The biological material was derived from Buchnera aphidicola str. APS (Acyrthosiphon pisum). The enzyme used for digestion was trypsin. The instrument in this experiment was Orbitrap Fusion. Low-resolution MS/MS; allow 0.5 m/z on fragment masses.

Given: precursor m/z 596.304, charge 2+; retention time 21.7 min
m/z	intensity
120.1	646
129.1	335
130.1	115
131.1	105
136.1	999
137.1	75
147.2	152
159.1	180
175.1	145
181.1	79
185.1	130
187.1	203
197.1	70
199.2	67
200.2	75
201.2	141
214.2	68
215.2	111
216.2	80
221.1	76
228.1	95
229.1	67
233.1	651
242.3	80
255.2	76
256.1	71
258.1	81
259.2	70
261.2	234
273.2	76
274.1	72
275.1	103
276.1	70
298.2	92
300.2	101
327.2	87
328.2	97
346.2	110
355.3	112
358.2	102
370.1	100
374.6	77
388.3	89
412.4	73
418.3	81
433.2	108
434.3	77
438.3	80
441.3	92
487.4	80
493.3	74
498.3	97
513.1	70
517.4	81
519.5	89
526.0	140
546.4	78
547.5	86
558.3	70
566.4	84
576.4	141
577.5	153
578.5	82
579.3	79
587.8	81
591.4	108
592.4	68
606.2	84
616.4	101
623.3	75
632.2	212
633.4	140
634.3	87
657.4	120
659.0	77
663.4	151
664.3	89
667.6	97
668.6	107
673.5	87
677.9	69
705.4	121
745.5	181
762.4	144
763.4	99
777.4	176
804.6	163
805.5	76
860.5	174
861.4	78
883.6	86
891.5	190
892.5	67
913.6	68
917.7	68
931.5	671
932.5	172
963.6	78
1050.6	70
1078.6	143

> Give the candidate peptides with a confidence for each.
LFADENNIQK
Match probability: 0.99
Other candidates: none found

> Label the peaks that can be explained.
y1 +K	147.2
y2 +Q	275.1
y3 +I	388.3
y5 +NN	616.4
y6 +E	745.5
y7 +D	860.5
y8 +A	931.5
y9 +F	1078.6
b2 +LF	261.2
b5 +ADE	576.4
y1-18	129.1
y8-18	913.6
b5-18	558.3
a2	233.1
F immonium	120.1
y7 M+1	861.4
y8 M+1	932.5